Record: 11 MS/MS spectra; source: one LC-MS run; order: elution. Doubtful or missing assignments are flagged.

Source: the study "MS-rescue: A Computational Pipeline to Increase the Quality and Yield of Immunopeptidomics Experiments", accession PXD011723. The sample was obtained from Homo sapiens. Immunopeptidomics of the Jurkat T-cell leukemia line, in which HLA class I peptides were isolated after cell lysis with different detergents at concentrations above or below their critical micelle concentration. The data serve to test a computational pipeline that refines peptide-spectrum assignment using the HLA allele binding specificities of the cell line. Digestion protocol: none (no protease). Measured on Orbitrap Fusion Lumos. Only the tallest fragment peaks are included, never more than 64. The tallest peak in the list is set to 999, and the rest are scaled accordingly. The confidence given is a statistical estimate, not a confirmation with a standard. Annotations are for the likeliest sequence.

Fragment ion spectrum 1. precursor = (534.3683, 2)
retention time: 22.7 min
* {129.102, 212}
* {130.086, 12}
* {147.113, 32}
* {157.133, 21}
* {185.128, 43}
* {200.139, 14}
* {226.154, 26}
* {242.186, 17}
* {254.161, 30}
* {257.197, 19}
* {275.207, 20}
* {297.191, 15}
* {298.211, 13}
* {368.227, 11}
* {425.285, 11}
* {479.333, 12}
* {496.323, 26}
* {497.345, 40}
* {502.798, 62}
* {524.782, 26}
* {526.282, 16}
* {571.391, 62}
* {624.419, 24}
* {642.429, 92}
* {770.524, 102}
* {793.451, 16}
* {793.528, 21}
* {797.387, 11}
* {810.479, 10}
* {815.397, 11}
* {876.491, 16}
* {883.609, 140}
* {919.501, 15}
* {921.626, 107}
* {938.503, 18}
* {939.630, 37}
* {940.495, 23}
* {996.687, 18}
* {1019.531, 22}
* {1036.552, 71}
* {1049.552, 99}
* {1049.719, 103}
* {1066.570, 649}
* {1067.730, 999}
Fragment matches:
- y1 +K, 147.113
- y2 +K, 275.207
- y5 +PAK, 571.391
- y6 +A, 642.429
- y7 +K, 770.524
- y8 +L, 883.609
- y9 +L, 996.687
- b2 +AL, 185.128
- b3 +L, 298.211
- b5 +KA, 497.345
- b8 +PAK, 793.528
- b9 +K, 921.626
- y1-H2O, 129.102
- y1-NH3, 130.086
- y2-H2O, 257.197
- b5-H2O, 479.333
- a2, 157.133
- p, 1067.730
- int. KAP, 297.191
- int. KAPA, 368.227
- int. PAKK, 425.285
Top hit: ALLKAPAKKK - confident
Modifications: none | Formula: C50H94N14O11 | Explained intensity: 60% | Order taken from the database: P6-K8

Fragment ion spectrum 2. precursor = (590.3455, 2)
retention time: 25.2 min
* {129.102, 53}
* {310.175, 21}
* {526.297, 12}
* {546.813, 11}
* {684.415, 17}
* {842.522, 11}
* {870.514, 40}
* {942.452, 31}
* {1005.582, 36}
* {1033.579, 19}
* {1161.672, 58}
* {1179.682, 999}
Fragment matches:
- y2 +YK, 310.175
- b6, 684.415
- b8 +SV, 870.514
- b9 +Y, 1033.579
- y1-H2O, 129.102
- y9-H2O, 1005.582
- a8, 842.522
- p, 1179.682
Top hit: RVSNVKSVYK - fairly confident
Modifications: none | Formula: C52H90N16O15 | Explained intensity: 91% | Order taken from the database: R1-K6, S7-V8

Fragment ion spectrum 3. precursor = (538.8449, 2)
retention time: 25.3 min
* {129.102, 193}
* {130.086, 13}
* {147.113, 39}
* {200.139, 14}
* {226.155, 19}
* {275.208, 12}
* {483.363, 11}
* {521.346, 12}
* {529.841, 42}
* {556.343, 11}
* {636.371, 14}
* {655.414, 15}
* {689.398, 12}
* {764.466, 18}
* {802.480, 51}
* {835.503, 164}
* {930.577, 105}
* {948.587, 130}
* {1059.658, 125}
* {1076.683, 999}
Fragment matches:
- y1 +K, 147.113
- y2 +K, 275.208
- y4 +VF, 521.346
- y5 +D, 636.371
- y6 +K, 764.466
- y7 +A, 835.503
- y8 +I, 948.587
- b5, 556.343
- b6 +V, 655.414
- b7 +F, 802.480
- b8 +K, 930.577
- y1-H2O, 129.102
- y1-NH3, 130.086
- p-H2O 2+, 529.841
- p, 1076.683
Top hit: KIAKDVFKK - confident
Modifications: none | Formula: C51H89N13O12 | Explained intensity: 91% | Order taken from the database: none

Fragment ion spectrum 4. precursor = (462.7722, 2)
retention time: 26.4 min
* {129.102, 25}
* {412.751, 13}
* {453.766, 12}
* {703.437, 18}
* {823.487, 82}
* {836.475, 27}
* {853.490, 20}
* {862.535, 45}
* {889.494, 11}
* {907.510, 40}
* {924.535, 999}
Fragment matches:
- y8, 853.490
- y8-NH3, 836.475
- p-H2O 2+, 453.766
- p, 924.535
Top hit: APRRPGIGT - tentative

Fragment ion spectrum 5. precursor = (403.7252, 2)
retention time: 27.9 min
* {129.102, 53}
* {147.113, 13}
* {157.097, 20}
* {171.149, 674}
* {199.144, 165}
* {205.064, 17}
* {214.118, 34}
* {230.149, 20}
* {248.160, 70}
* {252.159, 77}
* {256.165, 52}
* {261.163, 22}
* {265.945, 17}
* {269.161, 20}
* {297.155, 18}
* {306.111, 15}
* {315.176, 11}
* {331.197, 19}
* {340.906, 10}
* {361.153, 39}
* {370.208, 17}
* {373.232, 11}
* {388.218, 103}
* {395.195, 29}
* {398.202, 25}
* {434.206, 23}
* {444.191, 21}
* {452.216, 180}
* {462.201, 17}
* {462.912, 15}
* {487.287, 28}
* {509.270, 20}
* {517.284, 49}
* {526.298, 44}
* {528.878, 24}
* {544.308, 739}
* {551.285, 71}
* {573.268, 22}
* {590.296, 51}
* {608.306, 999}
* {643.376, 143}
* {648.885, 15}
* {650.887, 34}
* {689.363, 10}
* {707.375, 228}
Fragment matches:
- y1 +K, 147.113
- y2 +T, 248.160
- y3 +M[Oxidation], 395.195
- y4 +G, 452.216
- y5 +V, 551.285
- y6 +G, 608.306
- y7 +V, 707.375
- b2 +VV, 199.144
- b3 +G, 256.165
- y1-H2O, 129.102
- y2-H2O, 230.149
- y3-CH4SO, 331.197
- y4-CH4SO, 388.218
- y4-H2O, 434.206
- y5-CH4SO, 487.287
- y6-CH4SO, 544.308
- y6-H2O, 590.296
- y7-CH4SO, 643.376
- y7-H2O, 689.363
- a2, 171.149
- int. VG, 157.097
- int. GM[Oxidation], 205.064
- int. GVG, 214.118
- int. GM[Oxidation]T, 306.111
- int. GVGM[Oxidation], 361.153
Top hit: VVGVGM[Oxidation]TK - confident
Modifications: oxidation on M6 | Formula: C34H63N9O11S | Explained intensity: 89% | Order taken from the database: none

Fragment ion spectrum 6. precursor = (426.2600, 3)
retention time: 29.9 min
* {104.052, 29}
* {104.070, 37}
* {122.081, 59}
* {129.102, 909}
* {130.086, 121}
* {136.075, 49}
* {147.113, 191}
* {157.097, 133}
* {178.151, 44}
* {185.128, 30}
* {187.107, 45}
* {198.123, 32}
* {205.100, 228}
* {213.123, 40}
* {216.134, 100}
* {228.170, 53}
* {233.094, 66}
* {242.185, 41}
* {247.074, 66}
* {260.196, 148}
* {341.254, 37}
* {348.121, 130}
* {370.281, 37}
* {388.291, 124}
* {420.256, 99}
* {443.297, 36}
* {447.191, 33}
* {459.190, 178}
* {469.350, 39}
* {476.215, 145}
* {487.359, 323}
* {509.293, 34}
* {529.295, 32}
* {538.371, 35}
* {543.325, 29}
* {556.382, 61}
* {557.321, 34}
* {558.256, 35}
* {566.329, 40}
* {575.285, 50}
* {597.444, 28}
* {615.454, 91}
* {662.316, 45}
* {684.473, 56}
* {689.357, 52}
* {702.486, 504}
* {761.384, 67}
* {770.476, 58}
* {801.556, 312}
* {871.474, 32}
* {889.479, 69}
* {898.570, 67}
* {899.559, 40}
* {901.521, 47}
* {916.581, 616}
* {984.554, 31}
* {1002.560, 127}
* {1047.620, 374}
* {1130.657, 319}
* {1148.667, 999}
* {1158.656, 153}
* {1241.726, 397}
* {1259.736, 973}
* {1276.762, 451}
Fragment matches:
- y1 +K, 147.113
- y2 +L, 260.196
- y3 +K, 388.291
- y4 +V, 487.359
- y5 +K, 615.454
- y6 +S, 702.486
- y7 +V, 801.556
- y8 +D, 916.581
- y9 +M, 1047.620
- y10 +T, 1148.667
- b4, 476.215
- b5 +V, 575.285
- b6 +S, 662.316
- b8 +KV, 889.479
- b9 2+ +K, 509.293
- b10 +L, 1130.657
- y1-H2O, 129.102
- y1-NH3, 130.086
- y2-H2O, 242.185
- y3-H2O, 370.281
- y4-H2O, 469.350
- y6-H2O, 684.473
- y8-H2O, 898.570
- y8-NH3, 899.559
- y10-NH3 2+, 566.329
- b2-NH3, 213.123
- b4-NH3, 459.190
- b5-NH3, 558.256
- b8-H2O, 871.474
- b10-NH3 2+, 557.321
- p-H2O 3+, 420.256
- p, 1276.762
- int. VS, 187.107
- int. SK-H2O, 198.123
- int. TM-CO, 205.100
- int. SK, 216.134
- int. KV, 228.170
- int. TM, 233.094
- int. MD, 247.074
- int. VKL, 341.254
- int. TMD, 348.121
- int. SKVK, 443.297
- int. TMDV, 447.191
- imm. M, 104.052
Top hit: KTMDVSKVKLK - confident
Modifications: none | Formula: C56H105N15O16S | Explained intensity: 75% | Order taken from the database: none

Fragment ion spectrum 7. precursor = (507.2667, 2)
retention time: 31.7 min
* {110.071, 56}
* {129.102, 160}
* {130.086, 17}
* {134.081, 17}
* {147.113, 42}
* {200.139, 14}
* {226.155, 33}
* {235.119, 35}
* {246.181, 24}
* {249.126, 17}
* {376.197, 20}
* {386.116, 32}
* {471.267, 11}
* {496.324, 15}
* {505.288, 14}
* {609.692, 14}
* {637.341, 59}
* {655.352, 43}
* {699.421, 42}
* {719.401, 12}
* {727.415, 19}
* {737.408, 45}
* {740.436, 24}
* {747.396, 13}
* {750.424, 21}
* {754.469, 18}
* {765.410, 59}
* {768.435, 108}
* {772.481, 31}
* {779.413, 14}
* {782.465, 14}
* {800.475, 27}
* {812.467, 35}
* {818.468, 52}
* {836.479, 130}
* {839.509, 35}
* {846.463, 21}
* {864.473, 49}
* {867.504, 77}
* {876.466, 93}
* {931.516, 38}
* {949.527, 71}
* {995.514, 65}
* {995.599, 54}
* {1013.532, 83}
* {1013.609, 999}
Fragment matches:
- y2 +VM, 249.126
- y5 +KM[Oxidation]I, 637.341
- y7 +AA, 779.413
- y8 +P, 876.466
- b2 +HP, 235.119
- b5 +AAK, 505.288
- b7 +M[Oxidation]I, 765.410
- b8 +V, 864.473
- y8-CH4SO, 812.467
- b7-H2O, 747.396
- b8-CH4SO, 800.475
- b8-H2O, 846.463
- a7, 737.408
- a8, 836.479
- p, 1013.532
- imm. H, 110.071
Top hit: HPAAKM[Oxidation]IVM - fairly confident
Modifications: oxidation on M6 | Formula: C44H76N12O11S2 | Explained intensity: 26% | Order taken from the database: M6-I7

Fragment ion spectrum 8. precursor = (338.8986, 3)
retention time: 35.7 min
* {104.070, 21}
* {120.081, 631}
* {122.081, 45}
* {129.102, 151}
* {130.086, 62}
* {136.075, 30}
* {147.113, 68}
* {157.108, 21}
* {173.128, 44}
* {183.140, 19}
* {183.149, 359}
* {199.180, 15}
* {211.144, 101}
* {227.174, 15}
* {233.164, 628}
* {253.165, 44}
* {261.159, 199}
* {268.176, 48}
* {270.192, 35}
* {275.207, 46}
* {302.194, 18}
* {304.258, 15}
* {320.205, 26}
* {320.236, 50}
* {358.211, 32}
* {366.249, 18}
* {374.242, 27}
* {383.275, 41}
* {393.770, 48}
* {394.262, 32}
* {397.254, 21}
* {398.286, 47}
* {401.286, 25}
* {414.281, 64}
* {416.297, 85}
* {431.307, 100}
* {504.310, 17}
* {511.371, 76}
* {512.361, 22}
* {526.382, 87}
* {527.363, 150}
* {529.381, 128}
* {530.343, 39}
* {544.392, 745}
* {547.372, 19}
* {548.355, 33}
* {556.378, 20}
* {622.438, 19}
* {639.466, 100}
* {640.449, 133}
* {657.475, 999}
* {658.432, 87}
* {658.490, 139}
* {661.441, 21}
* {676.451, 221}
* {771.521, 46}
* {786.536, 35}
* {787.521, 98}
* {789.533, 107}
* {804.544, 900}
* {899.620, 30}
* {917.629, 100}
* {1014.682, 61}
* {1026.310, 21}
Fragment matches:
- y1 +K, 147.113
- y2 +K, 275.207
- y3 +R, 431.307
- y4 +I, 544.392
- y5 +I, 657.475
- y6 +F, 804.544
- y7 +L, 917.629
- b2 +PL, 211.144
- b3 +F, 358.211
- y1-H2O, 129.102
- y1-NH3, 130.086
- y3-NH3, 414.281
- y4-H2O, 526.382
- y4-NH3, 527.363
- y5-NH3, 640.449
- y6-NH3, 787.521
- y6-NH3 2+, 394.262
- a2, 183.149
- p, 1014.682
- int. II-CO, 199.180
- int. II, 227.174
- int. LF-CO, 233.164
- int. LF, 261.159
- int. IR, 270.192
- int. LFI, 374.242
- int. IIR, 383.275
- int. IRK, 398.286
- int. IIRK, 511.371
- int. FIIR, 530.343
- imm. F, 120.081
Top hit: PLFIIRKK - confident
Modifications: none | Formula: C50H87N13O9 | Explained intensity: 79% | Order taken from the database: none

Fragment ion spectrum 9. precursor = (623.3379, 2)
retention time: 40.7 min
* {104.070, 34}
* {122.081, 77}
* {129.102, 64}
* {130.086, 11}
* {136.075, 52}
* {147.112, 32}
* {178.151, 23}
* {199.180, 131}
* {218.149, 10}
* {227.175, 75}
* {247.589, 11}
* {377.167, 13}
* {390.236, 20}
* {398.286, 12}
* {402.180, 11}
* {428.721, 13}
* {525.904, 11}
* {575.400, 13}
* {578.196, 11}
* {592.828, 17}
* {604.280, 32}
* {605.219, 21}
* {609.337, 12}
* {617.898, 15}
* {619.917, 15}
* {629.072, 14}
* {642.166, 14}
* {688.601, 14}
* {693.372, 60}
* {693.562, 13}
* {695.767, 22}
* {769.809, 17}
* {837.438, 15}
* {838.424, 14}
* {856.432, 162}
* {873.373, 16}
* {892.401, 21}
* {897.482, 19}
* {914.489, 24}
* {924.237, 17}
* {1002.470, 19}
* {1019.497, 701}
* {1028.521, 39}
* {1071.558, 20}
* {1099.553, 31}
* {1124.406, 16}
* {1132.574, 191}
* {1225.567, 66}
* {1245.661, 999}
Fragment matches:
- y1 +K, 147.112
- y2 +A, 218.149
- y6, 693.372
- y7 +Y, 856.432
- y7 2+, 428.721
- y8 +Y, 1019.497
- y9 +L, 1132.574
- b2 +LL, 227.175
- b3 +Y, 390.236
- b7, 897.482
- b8 +M, 1028.521
- b9 +A, 1099.553
- y1-H2O, 129.102
- y1-NH3, 130.086
- y7-H2O, 838.424
- y8-NH3, 1002.470
- a2, 199.180
- a9, 1071.558
- p, 1245.661
- imm. Y, 136.075
Top hit: LLYYSRTMAK - confident
Modifications: none | Formula: C57H92N14O15S | Explained intensity: 82% | Order taken from the database: S5-T7

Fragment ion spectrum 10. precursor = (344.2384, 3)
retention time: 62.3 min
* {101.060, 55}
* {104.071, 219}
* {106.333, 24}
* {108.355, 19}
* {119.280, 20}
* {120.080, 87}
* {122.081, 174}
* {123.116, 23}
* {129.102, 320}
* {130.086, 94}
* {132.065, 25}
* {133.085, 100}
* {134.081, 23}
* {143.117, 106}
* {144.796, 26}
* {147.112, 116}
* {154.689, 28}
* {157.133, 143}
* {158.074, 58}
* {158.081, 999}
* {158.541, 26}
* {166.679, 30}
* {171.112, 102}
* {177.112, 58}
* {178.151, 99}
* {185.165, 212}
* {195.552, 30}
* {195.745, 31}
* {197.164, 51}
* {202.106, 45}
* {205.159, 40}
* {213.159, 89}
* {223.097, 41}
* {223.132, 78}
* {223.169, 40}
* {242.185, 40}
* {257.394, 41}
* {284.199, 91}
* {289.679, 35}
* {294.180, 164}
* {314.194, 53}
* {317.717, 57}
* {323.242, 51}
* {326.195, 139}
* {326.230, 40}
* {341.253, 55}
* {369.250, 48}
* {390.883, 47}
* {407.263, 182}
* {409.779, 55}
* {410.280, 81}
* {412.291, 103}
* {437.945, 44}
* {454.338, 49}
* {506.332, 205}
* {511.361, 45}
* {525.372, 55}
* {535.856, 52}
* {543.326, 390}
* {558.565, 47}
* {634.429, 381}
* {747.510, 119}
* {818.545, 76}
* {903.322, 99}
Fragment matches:
- y1 +K, 147.112
- y2 +F, 294.180
- y3 +L, 407.263
- y4 +V, 506.332
- y5 +K, 634.429
- y5 2+, 317.717
- y6 +L, 747.510
- y7 +A, 818.545
- y7 2+, 409.779
- b2 +IV, 213.159
- b3 +A, 284.199
- b5 +LK, 525.372
- y1-H2O, 129.102
- y1-NH3, 130.086
- a2, 185.165
- int. LKV, 341.253
- int. VALK, 412.291
- int. LKVL, 454.338
- imm. F, 120.080
Top hit: IVALKVLFK - confident
Modifications: none | Formula: C52H91N11O10 | Explained intensity: 39% | Order taken from the database: I1-V2

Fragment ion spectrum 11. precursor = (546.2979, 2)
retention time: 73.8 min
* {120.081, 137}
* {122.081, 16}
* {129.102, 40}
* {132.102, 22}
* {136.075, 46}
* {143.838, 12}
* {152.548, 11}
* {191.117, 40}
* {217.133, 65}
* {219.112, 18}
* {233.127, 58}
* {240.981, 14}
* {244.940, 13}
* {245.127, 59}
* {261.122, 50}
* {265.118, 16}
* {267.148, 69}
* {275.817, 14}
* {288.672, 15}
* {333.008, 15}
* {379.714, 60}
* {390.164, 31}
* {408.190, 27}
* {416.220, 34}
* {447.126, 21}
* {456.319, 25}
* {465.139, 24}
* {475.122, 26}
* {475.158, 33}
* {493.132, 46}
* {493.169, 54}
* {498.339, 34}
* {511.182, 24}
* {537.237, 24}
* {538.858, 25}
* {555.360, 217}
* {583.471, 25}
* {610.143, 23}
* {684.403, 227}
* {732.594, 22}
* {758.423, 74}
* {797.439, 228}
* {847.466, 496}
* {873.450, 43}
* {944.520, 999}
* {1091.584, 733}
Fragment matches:
- y1 +L, 132.102
- y4 +PLR, 498.339
- y5 +G, 555.360
- y6 +E, 684.403
- y7 +Y, 847.466
- y8 +P, 944.520
- b2 +FP, 245.127
- b3 +Y, 408.190
- b4 +E, 537.237
- a2, 217.133
- p, 1091.584
- int. PY-CO, 233.127
- int. PY, 261.122
- int. PYE, 390.164
- imm. F, 120.081
- imm. Y, 136.075
Top hit: FPYEGPLRL - confident
Modifications: none | Formula: C53H78N12O13 | Explained intensity: 75% | Order taken from the database: P6-R8